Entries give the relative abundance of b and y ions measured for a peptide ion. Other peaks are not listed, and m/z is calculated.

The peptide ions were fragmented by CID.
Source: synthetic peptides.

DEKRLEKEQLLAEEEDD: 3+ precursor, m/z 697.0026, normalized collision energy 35
245.077, 0.014 b2
249.072, 0.081 y2
378.114, 0.027 y3
450.251, 0.014 b7^2
507.157, 0.041 y4
514.772, 0.014 b8^2
578.801, 0.054 b9^2
635.344, 0.135 b10^2
636.200, 0.216 y5
642.357, 0.027 b5
707.237, 0.041 y6
727.404, 0.324 b12^2
771.400, 0.054 b6
791.925, 0.446 b13^2
820.321, 0.054 y7
856.447, 0.581 b14^2
858.918, 0.054 y14^2
899.495, 0.027 b7
920.968, 1.000 b15^2
922.965, 0.081 y15^2
933.405, 0.027 y8
978.481, 0.432 b16^2

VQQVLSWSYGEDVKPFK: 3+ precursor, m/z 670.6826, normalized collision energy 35
228.134, 0.070 b2
356.193, 0.040 b3
391.234, 0.020 y3
455.261, 0.030 b4
568.345, 0.030 b5
585.295, 0.020 y10^2
618.397, 0.020 y5
655.377, 0.020 b6
721.851, 0.110 y12^2
778.393, 0.150 y13^2
827.927, 0.230 y14^2
841.457, 0.010 b7
891.957, 1.000 y15^2
955.986, 0.040 y16^2

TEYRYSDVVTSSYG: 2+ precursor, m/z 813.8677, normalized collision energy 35
239.103, 0.044 y2
326.135, 0.077 y3
413.167, 0.088 y4
507.730, 0.011 b8^2
514.214, 0.352 y5
550.262, 0.044 b4
557.264, 0.055 b9^2
607.788, 0.187 b10^2
613.283, 0.341 y6
651.304, 0.066 b11^2
694.820, 0.077 b12^2
698.823, 0.066 y12^2
712.351, 0.066 y7
713.325, 0.077 b5
763.344, 0.022 y13^2
776.352, 0.209 b13^2
800.357, 0.033 b6
914.410, 0.022 y9
915.384, 0.099 b7
1014.453, 0.583 b8
1077.474, 0.022 y10
1113.521, 1.000 b9
1214.569, 0.275 b10
1233.575, 0.011 y11
1301.601, 0.176 b11
1388.633, 0.198 b12
1396.638, 0.022 y12

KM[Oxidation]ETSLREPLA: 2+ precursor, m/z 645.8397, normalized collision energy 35
300.192, 0.158 y3
544.774, 0.105 b9^2
581.792, 0.105 y10^2
585.336, 0.211 y5
593.260, 0.263 b5
601.316, 1.000 b10^2
698.420, 0.158 y6
785.452, 0.211 y7
862.445, 0.105 b7
886.499, 0.316 y8
991.488, 0.263 b8
1015.542, 0.474 y9
1162.577, 0.631 y10

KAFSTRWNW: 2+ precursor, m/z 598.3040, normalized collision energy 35
200.139, 0.078 b2
205.097, 0.078 y1
319.140, 0.065 y2
347.208, 0.065 b3
425.204, 0.013 y6^2
434.240, 0.052 b4
439.238, 0.078 b7^2
496.259, 0.675 b8^2
498.738, 0.039 y7^2
505.219, 0.493 y3
534.257, 0.013 y8^2
535.287, 0.039 b5
661.320, 0.104 y4
691.389, 0.130 b6
762.368, 0.195 y5
849.400, 0.480 y6
877.468, 0.091 b7
991.511, 0.078 b8
996.469, 0.896 y7
1067.506, 1.000 y8

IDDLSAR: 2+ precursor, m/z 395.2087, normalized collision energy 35
175.119, 0.020 y1
229.118, 0.450 b2
246.156, 0.050 y2
333.188, 0.400 y3
344.145, 0.190 b3
446.272, 0.170 y4
457.229, 0.090 b4
544.261, 0.020 b5
561.299, 1.000 y5
676.326, 0.400 y6

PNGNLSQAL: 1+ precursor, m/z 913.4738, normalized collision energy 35
269.124, 0.020 b3
383.167, 0.030 b4
418.230, 0.010 y4
496.251, 0.202 b5
531.314, 0.051 y5
583.283, 0.111 b6
645.357, 0.030 y6
702.378, 0.020 y7
711.342, 0.414 b7
782.379, 1.000 b8

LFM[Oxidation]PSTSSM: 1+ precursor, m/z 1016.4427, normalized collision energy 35
408.195, 0.040 b3
425.170, 0.010 y4
592.280, 0.030 b5
609.255, 1.000 y6
693.328, 0.100 b6
756.290, 0.360 y7
780.360, 0.120 b7
867.392, 0.120 b8
903.359, 0.010 y8

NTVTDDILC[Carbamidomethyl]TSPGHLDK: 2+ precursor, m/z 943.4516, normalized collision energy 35
315.166, 0.054 b3
375.224, 0.043 y3
416.214, 0.021 b4
507.737, 0.011 y9^2
512.283, 0.054 y4
531.241, 0.054 b5
569.304, 0.043 y5
620.821, 0.021 y11^2
646.268, 0.097 b6
666.357, 0.731 y6
678.335, 0.043 y12^2
735.848, 0.075 y13^2
753.389, 0.484 y7
759.352, 0.140 b7
786.372, 0.183 y14^2
812.885, 0.054 b15^2
835.906, 0.269 y15^2
854.437, 0.538 y8
870.399, 0.032 b16^2
872.436, 0.161 b8
886.430, 0.075 y16^2
1014.467, 0.914 y9
1032.467, 0.065 b9
1127.551, 1.000 y10
1133.514, 0.065 b10
1220.546, 0.097 b11
1240.635, 0.365 y11
1355.662, 0.333 y12
1374.621, 0.011 b13
1470.689, 0.183 y13
1511.679, 0.129 b14
1571.737, 0.355 y14
1624.764, 0.118 b15
1670.805, 0.054 y15
1739.791, 0.086 b16

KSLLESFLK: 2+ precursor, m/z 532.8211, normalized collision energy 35
216.134, 0.030 b2
260.197, 0.040 y2
312.174, 0.030 y5^2
329.218, 0.020 b3
407.265, 0.030 y3
425.258, 0.030 y7^2
442.302, 0.040 b4
494.297, 0.200 y4
571.345, 0.070 b5
623.340, 0.210 y5
658.377, 0.020 b6
736.424, 0.240 y6
805.445, 0.100 b7
849.508, 0.360 y7
918.529, 0.350 b8
936.540, 1.000 y8

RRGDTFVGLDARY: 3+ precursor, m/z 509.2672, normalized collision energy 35
243.133, 0.170 b4^2
367.191, 0.020 b6^2
409.219, 0.300 y3
416.725, 0.040 b7^2
445.236, 0.020 b8^2
524.246, 0.020 y4
559.291, 1.000 b10^2
694.352, 0.060 y6
733.374, 0.020 b6
793.420, 0.010 y7
1041.536, 0.050 y9

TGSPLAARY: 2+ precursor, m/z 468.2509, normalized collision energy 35
159.076, 0.069 b2
182.081, 0.056 y1
246.108, 0.250 b3
338.182, 0.069 y2
345.700, 1.000 y6^2
377.714, 0.125 b8^2
389.216, 0.375 y7^2
409.219, 0.139 y3
456.245, 0.083 b5
480.257, 0.222 y4
527.282, 0.056 b6
593.341, 0.069 y5
598.320, 0.028 b7
690.393, 0.667 y6
754.421, 0.069 b8
777.425, 0.083 y7